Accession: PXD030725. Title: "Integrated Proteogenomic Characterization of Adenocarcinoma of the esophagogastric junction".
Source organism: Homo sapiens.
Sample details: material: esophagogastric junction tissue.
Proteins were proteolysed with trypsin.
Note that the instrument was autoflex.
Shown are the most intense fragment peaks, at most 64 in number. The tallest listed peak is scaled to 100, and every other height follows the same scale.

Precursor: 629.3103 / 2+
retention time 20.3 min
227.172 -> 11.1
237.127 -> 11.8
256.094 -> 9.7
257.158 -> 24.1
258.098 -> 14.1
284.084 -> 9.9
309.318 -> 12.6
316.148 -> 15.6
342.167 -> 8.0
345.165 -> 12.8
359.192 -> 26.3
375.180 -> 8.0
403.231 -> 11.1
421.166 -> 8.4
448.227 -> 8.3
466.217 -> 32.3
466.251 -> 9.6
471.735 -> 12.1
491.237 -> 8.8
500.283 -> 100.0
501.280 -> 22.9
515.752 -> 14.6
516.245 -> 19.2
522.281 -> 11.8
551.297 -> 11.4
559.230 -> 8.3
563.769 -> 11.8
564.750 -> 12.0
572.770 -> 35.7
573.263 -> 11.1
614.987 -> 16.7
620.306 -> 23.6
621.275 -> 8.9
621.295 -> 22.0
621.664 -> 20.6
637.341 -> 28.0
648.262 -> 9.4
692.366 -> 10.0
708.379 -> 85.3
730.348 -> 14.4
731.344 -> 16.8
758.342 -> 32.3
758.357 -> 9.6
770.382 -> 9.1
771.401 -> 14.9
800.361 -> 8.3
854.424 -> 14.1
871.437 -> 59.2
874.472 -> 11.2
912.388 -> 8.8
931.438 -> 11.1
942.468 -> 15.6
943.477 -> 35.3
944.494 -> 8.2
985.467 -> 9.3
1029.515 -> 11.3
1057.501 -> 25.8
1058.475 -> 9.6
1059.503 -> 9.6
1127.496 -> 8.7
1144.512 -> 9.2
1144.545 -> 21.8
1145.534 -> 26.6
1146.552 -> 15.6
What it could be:
1. LSDAYAHPQQK (almost certain, 99%)
Modified residues: none; Calculated monoisotopic mass: 1256.6149 Da; Intensity explained: 49%; Cleavages seen: 8 of 10; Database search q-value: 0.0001; Organism: Homo sapiens
Peak assignments:
227.172 -> 11.1 [unassigned]
237.127 -> 11.8 [unassigned]
256.094 -> 9.7 [unassigned]
257.158 -> 24.1 [y2-H2O]
258.098 -> 14.1 [unassigned]
284.084 -> 9.9 [unassigned]
309.318 -> 12.6 [unassigned]
316.148 -> 15.6 [b3]
342.167 -> 8.0 [unassigned]
345.165 -> 12.8 [unassigned]
359.192 -> 26.3 [unassigned]
375.180 -> 8.0 [unassigned]
403.231 -> 11.1 [y3]
421.166 -> 8.4 [unassigned]
448.227 -> 8.3 [unassigned]
466.217 -> 32.3 [unassigned]
466.251 -> 9.6 [unassigned]
471.735 -> 12.1 [y8^2]
491.237 -> 8.8 [internal HPQQ]
500.283 -> 100.0 [y4]
501.280 -> 22.9 [unassigned]
515.752 -> 14.6 [unassigned]
516.245 -> 19.2 [unassigned]
522.281 -> 11.8 [unassigned]
551.297 -> 11.4 [unassigned]
559.230 -> 8.3 [unassigned]
563.769 -> 11.8 [y10-H2O^2]
564.750 -> 12.0 [unassigned]
572.770 -> 35.7 [y10^2]
573.263 -> 11.1 [unassigned]
614.987 -> 16.7 [unassigned]
620.306 -> 23.6 [precursor-H2O^2]
621.275 -> 8.9 [unassigned]
621.295 -> 22.0 [b6]
621.664 -> 20.6 [unassigned]
637.341 -> 28.0 [y5]
648.262 -> 9.4 [unassigned]
692.366 -> 10.0 [unassigned]
708.379 -> 85.3 [y6]
730.348 -> 14.4 [a7]
731.344 -> 16.8 [unassigned]
758.342 -> 32.3 [b7]
758.357 -> 9.6 [unassigned]
770.382 -> 9.1 [unassigned]
771.401 -> 14.9 [unassigned]
800.361 -> 8.3 [unassigned]
854.424 -> 14.1 [y7-NH3]
871.437 -> 59.2 [y7]
874.472 -> 11.2 [unassigned]
912.388 -> 8.8 [unassigned]
931.438 -> 11.1 [unassigned]
942.468 -> 15.6 [y8]
943.477 -> 35.3 [unassigned]
944.494 -> 8.2 [unassigned]
985.467 -> 9.3 [unassigned]
1029.515 -> 11.3 [unassigned]
1057.501 -> 25.8 [y9]
1058.475 -> 9.6 [unassigned]
1059.503 -> 9.6 [unassigned]
1127.496 -> 8.7 [y10-NH3]
1144.512 -> 9.2 [unassigned]
1144.545 -> 21.8 [y10]
1145.534 -> 26.6 [unassigned]
1146.552 -> 15.6 [unassigned]